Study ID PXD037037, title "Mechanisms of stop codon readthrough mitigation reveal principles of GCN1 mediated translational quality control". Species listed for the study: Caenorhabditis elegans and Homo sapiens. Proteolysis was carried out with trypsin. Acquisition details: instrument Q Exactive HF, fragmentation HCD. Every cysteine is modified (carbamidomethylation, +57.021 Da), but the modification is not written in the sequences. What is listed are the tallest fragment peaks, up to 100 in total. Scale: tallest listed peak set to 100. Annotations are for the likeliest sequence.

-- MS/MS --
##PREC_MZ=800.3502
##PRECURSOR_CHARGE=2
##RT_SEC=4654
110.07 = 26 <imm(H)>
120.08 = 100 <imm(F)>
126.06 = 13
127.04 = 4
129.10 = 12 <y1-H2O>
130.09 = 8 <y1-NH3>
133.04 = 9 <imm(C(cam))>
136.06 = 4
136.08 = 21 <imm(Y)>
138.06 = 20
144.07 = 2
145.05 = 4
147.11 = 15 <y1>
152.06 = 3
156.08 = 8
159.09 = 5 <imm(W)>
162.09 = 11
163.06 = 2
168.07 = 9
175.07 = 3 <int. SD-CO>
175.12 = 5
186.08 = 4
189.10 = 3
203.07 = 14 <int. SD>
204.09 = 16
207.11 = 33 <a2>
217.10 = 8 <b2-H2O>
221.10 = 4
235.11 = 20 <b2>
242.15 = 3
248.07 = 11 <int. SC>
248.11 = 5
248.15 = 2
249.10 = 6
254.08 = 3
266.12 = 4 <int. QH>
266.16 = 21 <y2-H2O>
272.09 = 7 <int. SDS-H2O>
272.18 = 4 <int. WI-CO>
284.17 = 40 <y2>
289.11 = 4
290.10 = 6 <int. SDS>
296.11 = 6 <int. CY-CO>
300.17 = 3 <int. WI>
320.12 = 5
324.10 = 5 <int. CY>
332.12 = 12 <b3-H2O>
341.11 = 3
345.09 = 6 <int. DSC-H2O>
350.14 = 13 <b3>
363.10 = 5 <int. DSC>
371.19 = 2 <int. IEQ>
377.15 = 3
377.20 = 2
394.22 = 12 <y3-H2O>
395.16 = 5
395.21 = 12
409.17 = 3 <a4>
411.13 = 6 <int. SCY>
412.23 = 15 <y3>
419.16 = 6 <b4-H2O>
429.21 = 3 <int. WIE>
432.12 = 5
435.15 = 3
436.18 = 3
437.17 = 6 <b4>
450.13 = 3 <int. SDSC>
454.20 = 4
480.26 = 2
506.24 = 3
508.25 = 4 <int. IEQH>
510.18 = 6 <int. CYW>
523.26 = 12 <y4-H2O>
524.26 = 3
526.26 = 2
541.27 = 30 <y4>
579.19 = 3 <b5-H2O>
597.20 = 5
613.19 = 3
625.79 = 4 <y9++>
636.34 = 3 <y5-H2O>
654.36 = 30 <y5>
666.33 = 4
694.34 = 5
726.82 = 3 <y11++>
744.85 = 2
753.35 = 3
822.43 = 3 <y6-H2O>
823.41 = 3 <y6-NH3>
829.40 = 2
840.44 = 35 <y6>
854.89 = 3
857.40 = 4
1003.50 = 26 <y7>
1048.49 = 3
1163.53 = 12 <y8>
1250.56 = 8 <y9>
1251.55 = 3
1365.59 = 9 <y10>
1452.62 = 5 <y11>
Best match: FSDSCYWIEQHK (0.99)
Mods: only the fixed ones
Calculated mass: 1598.6824 Da
Precursor error: +2.2 ppm
Intensity explained: 75%
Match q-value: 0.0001
Protein's organism: Caenorhabditis elegans
Measured neutral mass: 1598.686 Da
Stretches of unproven order: none